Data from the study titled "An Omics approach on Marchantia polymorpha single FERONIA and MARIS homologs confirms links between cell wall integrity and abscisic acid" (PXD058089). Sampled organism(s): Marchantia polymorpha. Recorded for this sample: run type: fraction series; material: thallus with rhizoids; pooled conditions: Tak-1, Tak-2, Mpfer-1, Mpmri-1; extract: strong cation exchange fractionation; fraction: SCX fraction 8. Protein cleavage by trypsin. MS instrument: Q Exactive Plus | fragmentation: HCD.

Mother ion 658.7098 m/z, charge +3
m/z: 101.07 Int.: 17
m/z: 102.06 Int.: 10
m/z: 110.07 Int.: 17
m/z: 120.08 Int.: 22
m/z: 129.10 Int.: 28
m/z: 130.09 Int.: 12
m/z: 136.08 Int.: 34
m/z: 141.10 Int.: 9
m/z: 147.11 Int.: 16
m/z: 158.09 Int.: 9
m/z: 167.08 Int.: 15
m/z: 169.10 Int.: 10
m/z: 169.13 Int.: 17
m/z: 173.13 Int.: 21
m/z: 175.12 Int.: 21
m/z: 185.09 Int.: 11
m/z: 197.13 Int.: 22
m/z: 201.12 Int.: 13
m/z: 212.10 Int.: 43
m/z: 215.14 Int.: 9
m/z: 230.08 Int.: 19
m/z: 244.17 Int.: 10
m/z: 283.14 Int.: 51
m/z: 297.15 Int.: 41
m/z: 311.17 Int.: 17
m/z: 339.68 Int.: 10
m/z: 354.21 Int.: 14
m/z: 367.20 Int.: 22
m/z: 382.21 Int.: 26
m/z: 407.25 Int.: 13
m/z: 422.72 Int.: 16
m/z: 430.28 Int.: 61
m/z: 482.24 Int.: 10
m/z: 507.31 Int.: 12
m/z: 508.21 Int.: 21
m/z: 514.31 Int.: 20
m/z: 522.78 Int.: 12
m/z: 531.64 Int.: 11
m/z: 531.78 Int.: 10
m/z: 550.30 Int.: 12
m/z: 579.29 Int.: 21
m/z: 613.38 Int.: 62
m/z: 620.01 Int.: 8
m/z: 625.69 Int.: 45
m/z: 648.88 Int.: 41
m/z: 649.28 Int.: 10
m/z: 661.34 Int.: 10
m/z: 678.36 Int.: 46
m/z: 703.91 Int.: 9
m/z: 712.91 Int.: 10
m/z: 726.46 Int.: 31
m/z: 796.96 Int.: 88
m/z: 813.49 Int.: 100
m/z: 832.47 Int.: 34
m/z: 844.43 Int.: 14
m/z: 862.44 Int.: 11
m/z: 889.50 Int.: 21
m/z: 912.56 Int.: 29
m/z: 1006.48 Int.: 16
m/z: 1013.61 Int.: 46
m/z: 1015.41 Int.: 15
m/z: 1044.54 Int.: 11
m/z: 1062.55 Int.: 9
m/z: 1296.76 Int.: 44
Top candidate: VPNAPAQPSVTVSIVNRPK
Chance of being right: 95%
Next best: n/a
Theoretical neutral mass: 1973.1058 Da
Mass error: +0.9 ppm
Matched intensity: 75%
Backbone bonds with an ion: 15 of 18
Precursor neutral mass: 1973.108 Da
Order not fixed by the main ion series: P5-A6, P8-S9, N16-R17
Ion assignments: 101.07 immonium Q, 129.10 y1-H2O, 130.09 y1-NH3, 141.10 internal AP-CO, 147.11 y1, 167.08 internal PS-H2O, 169.10 internal AP, 169.13 a2, 173.13 internal VT-CO, 185.09 internal PS, 197.13 b2, 201.12 internal VT, 212.10 internal PN, 244.17 y2, 283.14 internal PNA, 297.15 internal PAQ, 311.17 b3, 354.21 a4, 382.21 b4, 407.25 y7 2+, 507.31 y9 2+, 514.31 y4, 550.30 b6, 579.29 internal PNAPAQ, 613.38 y5, 625.69 y18 3+, 648.88 y12 2+, 678.36 b7, 703.91 y13-H2O 2+, 712.91 y13 2+, 726.46 y6, 796.96 y15 2+, 813.49 y7, 832.47 y16 2+, 844.43 b9-H2O, 862.44 b9, 889.50 y17 2+, 912.56 y8, 1013.61 y9, 1044.54 b11-H2O, 1062.55 b11, 1296.76 y12